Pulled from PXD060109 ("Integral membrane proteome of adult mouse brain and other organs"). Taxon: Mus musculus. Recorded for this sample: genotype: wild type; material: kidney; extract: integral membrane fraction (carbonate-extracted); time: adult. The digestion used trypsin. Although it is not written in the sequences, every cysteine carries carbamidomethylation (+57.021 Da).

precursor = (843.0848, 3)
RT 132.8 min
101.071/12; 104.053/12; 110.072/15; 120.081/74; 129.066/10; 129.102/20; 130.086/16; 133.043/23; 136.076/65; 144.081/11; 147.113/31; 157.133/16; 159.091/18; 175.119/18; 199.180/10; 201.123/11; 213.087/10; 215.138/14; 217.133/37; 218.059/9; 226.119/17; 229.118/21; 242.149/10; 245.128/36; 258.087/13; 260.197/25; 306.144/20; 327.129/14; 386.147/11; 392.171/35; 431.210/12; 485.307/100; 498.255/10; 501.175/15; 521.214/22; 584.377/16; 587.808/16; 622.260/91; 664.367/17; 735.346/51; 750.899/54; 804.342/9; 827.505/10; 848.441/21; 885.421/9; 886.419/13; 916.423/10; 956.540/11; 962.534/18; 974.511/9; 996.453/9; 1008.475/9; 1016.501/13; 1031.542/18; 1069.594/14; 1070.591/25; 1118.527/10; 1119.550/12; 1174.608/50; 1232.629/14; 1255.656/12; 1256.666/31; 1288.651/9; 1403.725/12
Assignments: y1 (147.113), y2 (260.197), y5 (664.367), y8 (962.534), y10 (1174.608), y10(2+) (587.808), y11 (1288.651), b2 (229.118), y1-H2O (129.102), y1-NH3 (130.086), b5-H2O (498.255), a2 (201.123), internal-NPD (327.129), immonium Q (101.071), immonium M (104.053), immonium F (120.081), immonium Y (136.076)
Likeliest peptide: LDVSTLQSTYMNPDNLAFQEIK [90%]
Modified residues: none
Elemental formula: C111H175N27O38S
Theoretical neutral mass: 2526.2312 Da
Precursor error: +0.5 ppm
Cleavages seen: 7 of 21
From protein: Sucrase-isomaltase, intestinal (Mgam, A0A571BF69)
Position in protein: 2645-2666
Species: Mus musculus
Measured neutral mass: 2526.233 Da
Stretches of unproven order: L1-D2, V3-M11, P13-D14, N15-A17, F18-E20
Likely also present: AGLPCQDLEFVQFHPTGIYGAGCLITEGCR/4 at m/z 842.40, with b2 (129.066), y1 (175.119), b3 (242.149), y3 (392.171), y4 (521.214), y5 (622.260), y6 (735.346)